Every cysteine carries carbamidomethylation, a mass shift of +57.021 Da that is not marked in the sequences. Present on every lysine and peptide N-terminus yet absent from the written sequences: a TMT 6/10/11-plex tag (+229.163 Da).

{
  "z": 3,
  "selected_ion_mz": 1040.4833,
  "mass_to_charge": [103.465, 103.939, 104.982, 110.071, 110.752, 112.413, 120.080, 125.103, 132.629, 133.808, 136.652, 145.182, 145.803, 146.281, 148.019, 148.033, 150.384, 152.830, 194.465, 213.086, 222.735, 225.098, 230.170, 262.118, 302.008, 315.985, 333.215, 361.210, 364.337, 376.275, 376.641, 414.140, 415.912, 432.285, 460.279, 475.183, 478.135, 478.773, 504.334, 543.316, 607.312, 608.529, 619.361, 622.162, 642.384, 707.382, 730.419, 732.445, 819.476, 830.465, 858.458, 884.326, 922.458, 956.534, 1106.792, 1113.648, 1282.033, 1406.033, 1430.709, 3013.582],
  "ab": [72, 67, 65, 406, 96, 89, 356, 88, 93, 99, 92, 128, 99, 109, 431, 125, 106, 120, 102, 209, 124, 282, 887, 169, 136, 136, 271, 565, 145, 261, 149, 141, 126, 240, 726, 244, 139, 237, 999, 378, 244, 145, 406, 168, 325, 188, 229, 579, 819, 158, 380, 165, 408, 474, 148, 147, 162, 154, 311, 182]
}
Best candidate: MVM[Oxidation]VSEFFNEDDPDFDHSLDQK, near certain, 99%
Elemental formula: C131[13C]8H205N29[15N]2O46S2; Calculated mass: 3118.4305 Da; Bond coverage: 11 of 21; Observed mass: 3118.428 Da
Fragment assignments: 504.334: y2, 230.170: tag ion, 819.476: y5, 460.279: b2, 732.445: y4, 361.210: b1, 956.534: y6, 922.458: b6, 110.071: Imm-H, 619.361: y3, 858.458: b6-CH4SO, 543.316: b3-CH4SO, 120.080: Imm-F, 642.384: b4-CH4SO, 1430.709: y10, 225.098: int(HS), 333.215: a1, 376.275: y1, 475.183: int(DPDF), 607.312: b3, 432.285: a2, 478.773: y6++, 213.086: int(DP), 262.118: int(FN)

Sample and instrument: The peptides result from digestion with trypsin. The experiment used Orbitrap Fusion Lumos as its mass spectrometer.